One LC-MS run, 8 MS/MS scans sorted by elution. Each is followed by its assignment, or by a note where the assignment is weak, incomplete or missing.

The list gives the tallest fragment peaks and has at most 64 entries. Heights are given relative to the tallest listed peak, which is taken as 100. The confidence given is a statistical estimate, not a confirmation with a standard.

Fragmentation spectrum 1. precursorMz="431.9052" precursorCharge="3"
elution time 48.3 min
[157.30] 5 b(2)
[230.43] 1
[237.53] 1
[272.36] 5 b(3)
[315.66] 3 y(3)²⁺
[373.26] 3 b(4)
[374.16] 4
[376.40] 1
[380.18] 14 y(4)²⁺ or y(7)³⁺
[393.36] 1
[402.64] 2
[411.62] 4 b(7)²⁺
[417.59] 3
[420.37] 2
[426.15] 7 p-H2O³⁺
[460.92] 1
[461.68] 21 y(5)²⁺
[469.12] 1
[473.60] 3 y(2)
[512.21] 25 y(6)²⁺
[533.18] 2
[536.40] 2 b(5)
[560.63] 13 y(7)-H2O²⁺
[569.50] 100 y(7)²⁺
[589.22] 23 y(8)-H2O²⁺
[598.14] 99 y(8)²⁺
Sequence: VGDTYERPK[TMT6plex] (prob. 99%)
Measured neutral mass: 1292.694 Da

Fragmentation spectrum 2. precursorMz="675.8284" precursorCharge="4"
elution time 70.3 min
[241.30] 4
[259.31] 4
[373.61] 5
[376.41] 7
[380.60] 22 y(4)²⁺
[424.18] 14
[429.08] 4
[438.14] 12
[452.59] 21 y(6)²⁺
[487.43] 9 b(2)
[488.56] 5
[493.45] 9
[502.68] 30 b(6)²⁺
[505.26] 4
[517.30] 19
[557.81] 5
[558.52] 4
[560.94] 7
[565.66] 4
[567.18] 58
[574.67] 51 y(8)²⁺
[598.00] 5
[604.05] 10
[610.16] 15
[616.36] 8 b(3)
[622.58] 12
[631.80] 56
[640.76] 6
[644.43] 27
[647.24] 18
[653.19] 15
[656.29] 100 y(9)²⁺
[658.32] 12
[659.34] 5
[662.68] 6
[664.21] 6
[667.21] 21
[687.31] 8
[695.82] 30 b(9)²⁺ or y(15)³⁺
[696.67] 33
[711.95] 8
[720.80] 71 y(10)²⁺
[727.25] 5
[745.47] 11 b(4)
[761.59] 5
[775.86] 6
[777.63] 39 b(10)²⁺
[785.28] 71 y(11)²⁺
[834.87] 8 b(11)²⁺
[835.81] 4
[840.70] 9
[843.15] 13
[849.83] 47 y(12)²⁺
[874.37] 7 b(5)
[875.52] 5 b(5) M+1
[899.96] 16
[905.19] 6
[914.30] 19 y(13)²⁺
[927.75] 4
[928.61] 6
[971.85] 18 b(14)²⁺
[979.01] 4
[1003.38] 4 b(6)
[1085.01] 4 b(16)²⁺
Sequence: K[TMT6plex]EEEEEEEEYDEGSNLK[TMT6plex]R (prob. 95%)
Measured neutral mass: 2699.284 Da

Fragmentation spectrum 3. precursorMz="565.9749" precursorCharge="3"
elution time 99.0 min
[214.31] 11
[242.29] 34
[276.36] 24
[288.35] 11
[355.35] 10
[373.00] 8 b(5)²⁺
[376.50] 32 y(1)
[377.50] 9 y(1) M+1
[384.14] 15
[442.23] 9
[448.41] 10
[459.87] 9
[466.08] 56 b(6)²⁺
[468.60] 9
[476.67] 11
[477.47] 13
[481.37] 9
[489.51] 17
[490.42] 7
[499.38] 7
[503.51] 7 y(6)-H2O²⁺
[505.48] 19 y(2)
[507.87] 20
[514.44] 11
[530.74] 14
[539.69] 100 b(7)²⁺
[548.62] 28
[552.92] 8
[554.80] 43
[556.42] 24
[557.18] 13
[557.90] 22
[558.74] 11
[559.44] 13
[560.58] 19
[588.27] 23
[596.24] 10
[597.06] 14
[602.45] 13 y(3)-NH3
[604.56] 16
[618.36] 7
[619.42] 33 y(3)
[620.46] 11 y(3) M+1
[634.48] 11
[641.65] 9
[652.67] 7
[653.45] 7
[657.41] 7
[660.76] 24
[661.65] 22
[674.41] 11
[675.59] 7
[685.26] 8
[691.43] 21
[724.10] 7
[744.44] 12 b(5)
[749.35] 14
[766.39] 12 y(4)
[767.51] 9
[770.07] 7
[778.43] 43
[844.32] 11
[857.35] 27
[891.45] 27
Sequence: K[TMT6plex]DAEAWFNEK[TMT6plex] (prob. 45%) or [TMT6plex]-KDAEAWFNEK[TMT6plex] (prob. 15%) or none of these (prob. 40%)
These differ only in where the modification sits.
Measured neutral mass: 1694.903 Da

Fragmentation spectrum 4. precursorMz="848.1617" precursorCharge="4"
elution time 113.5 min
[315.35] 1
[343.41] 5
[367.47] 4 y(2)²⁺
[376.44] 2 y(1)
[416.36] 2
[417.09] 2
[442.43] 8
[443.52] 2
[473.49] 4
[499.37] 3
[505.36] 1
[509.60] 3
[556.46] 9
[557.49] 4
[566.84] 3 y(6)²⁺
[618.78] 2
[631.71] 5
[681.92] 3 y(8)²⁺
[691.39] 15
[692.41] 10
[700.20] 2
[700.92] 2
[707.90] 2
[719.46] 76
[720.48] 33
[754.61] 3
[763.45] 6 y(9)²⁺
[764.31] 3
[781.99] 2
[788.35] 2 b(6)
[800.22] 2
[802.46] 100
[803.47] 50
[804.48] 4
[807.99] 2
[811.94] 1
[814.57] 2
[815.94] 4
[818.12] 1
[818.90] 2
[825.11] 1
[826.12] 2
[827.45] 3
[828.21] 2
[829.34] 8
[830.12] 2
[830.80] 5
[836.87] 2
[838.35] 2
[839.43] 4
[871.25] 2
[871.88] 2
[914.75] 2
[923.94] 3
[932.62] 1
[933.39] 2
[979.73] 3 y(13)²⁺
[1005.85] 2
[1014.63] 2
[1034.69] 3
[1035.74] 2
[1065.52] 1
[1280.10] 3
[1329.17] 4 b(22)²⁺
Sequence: HVEMYQWVETEESSEYTEDGQVK[TMT6plex]K[TMT6plex] (prob. 90%)
Measured neutral mass: 3388.618 Da

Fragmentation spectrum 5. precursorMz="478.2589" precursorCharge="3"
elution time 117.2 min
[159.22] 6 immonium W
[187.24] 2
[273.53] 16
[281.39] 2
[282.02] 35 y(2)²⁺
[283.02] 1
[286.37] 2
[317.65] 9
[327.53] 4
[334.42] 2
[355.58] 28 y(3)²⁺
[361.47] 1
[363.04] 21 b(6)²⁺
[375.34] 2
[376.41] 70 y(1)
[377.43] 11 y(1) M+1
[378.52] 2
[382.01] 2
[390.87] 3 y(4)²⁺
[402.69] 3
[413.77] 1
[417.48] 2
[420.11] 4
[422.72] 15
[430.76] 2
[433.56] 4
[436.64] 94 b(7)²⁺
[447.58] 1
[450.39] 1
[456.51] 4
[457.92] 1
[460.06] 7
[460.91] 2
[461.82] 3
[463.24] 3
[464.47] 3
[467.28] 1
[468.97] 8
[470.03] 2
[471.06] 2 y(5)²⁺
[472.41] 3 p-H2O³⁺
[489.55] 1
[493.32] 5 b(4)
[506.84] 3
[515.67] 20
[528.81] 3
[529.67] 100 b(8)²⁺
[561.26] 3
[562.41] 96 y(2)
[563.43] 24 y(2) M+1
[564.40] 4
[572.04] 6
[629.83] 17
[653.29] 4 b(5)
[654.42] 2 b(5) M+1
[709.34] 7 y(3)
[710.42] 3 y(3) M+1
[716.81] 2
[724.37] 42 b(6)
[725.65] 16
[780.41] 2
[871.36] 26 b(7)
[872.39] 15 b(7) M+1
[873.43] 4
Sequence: HELIC[Carbamidomethyl]AFWK[TMT6plex] (prob. 90%)
Measured neutral mass: 1431.755 Da

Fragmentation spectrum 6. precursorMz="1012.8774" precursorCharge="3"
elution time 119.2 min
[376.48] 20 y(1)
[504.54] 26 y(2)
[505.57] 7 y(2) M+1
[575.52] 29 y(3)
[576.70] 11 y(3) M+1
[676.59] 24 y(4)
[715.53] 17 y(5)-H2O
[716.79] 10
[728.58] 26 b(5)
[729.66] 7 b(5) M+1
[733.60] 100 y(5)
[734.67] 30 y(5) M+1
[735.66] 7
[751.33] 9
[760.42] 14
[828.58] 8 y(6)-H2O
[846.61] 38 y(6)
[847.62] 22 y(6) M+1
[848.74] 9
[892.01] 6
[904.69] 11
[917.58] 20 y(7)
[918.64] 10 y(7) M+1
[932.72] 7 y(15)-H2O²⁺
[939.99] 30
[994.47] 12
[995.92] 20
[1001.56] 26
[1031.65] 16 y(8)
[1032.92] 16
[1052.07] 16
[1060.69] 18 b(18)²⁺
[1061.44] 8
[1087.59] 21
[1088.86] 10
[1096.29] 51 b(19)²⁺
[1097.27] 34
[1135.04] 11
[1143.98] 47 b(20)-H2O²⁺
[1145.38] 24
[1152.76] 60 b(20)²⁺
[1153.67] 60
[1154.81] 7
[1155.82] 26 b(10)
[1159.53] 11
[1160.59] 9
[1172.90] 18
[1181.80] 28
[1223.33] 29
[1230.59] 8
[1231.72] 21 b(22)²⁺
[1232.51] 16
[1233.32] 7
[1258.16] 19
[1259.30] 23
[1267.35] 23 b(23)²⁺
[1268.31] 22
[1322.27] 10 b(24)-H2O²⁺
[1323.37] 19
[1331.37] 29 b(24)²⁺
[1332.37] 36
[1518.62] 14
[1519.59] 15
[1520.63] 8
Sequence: IASVK[TMT6plex]PSDAGTYVC[Carbamidomethyl]QAQNALGTAQK[TMT6plex] (prob. 99%)
Measured neutral mass: 3035.610 Da

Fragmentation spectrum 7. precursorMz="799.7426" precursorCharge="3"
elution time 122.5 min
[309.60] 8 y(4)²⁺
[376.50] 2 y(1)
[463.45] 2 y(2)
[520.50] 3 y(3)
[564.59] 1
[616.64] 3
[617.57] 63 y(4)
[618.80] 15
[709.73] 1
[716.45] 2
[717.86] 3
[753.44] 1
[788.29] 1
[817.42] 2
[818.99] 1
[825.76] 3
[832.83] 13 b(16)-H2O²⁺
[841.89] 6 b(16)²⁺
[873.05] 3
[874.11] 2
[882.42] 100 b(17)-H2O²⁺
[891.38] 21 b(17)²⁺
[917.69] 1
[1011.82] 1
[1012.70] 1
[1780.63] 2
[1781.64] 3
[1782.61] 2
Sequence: ITYGETGGNSPVQEFTVPGSK[TMT6plex] (prob. 90%)
Measured neutral mass: 2396.206 Da

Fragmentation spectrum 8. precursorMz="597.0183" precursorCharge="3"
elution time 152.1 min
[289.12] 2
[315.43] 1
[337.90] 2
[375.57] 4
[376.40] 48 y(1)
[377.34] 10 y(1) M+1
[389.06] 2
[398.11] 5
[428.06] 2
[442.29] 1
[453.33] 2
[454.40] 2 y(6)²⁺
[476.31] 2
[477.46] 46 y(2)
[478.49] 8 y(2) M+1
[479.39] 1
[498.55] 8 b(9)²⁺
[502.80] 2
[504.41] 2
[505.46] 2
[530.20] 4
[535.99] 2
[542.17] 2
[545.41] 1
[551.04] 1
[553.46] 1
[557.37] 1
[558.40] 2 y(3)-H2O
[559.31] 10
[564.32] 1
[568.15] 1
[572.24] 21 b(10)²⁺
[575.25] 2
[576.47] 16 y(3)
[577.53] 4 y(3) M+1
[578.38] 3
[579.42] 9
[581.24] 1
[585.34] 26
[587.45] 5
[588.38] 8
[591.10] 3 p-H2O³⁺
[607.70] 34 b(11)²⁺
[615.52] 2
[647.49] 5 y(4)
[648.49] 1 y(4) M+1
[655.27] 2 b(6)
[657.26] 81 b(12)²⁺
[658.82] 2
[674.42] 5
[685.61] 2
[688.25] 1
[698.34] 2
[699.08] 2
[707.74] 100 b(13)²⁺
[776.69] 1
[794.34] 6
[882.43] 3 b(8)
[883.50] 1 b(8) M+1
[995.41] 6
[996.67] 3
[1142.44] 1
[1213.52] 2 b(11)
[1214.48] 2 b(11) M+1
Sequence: LAENNINLIFAVTK[TMT6plex] (prob. 99%)
Measured neutral mass: 1788.033 Da

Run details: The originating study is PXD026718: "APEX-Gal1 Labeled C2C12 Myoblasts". The sample was prepared from Mus musculus. Experimental condition: strain: C2C12; material: myoblast cells; treatment: APEX-galectin-1 proximity labeling; extract: streptavidin enrichment of biotinylated proteins. The proteins underwent trypsin digestion. Instrument: Orbitrap Fusion (fragmentation by CID). Fragment masses are of low resolution, good to about 0.5 m/z.